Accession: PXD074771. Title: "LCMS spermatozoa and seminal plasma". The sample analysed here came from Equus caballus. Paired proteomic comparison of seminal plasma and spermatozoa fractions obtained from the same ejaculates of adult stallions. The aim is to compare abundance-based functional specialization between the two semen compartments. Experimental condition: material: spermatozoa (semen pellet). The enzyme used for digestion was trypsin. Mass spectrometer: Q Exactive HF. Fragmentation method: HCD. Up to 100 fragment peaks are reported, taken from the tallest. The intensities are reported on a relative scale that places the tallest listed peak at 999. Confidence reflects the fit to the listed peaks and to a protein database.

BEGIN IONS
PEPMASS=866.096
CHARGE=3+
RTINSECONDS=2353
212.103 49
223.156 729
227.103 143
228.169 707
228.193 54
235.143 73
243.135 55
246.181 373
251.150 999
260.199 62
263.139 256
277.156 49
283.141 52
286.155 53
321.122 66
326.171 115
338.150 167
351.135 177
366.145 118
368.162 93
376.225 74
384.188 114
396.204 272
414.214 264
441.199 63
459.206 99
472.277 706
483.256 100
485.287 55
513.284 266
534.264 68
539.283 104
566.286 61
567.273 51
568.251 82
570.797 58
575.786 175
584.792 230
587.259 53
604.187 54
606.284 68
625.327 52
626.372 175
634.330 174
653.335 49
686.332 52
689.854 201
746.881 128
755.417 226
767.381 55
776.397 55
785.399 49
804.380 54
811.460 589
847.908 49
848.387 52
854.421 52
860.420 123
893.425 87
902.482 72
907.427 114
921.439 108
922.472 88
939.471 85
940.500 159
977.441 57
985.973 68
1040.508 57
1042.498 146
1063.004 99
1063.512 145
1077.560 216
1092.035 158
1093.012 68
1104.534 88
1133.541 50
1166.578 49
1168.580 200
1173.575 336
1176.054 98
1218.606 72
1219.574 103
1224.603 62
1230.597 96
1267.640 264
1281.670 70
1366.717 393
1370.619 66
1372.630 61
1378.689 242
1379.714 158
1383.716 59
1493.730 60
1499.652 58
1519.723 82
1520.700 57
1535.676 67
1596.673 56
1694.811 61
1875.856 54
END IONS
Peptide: HLYVLEFSDNPGFHEPLEPEVK
Confidence in the match: 99%
Explained intensity: 62% | Bond coverage: 16 of 21 | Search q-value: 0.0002 | Source protein: Carboxypeptidase N catalytic chain (CPN1, F6WZA8) | Protein positions: 59-80 | Taxon: Equus caballus | Measured neutral mass: 2595.266 Da
Assigned peaks:
212.103 int NP
223.156 a2
227.103 int EP
235.143 int YV-28
243.135 int LE
246.181 y2
251.150 b2
263.139 int YV
277.156 int LY
326.171 int PEV
376.225 int LYV
396.204 b3-18
414.214 b3
472.277 y4
485.287 a4
513.284 b4
539.283 y9^2
566.286 int PLEPE
568.251 int PGFHE
626.372 b5
689.854 y12^2
746.881 y13^2
755.417 b6
804.380 y14^2
811.460 y7
847.908 y15^2
860.420 prec-17^3
893.425 b15^2
902.482 b7
921.439 y16^2
922.472 y8-18
940.500 y8
977.441 y17-17^2
985.973 y17^2
1042.498 y18^2
1063.004 b18^2
1063.512 b18^2+i
1077.560 y9
1092.035 y19^2
1104.534 b9
1173.575 y20^2
1176.054 b20^2
1224.603 y10
1281.670 y11
1372.630 b12
1378.689 y12
1519.723 b13
1694.811 y15